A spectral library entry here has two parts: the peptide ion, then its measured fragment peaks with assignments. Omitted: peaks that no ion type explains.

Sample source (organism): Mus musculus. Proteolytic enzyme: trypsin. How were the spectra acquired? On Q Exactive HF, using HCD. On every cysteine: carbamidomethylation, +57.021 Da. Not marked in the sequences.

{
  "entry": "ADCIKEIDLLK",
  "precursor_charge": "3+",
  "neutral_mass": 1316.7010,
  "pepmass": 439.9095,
  "mzs": [129.103,130.087,133.043,147.113,159.077,187.071,187.145,242.187,260.197,347.102,373.281,488.308,601.393,712.424,730.436,858.532],
  "intensities": [999,649,116,361,185,98,43,45,160,78,116,79,64,92,65,171],
  "assignment": ["y1-H2O","y1-NH3","Imm-C(cam)","y1","a2","b2","y3 2+","y2-H2O","y2","b3","y3","y4","y5","y6-H2O","y6","y7"]
}
Estimated confidence: secure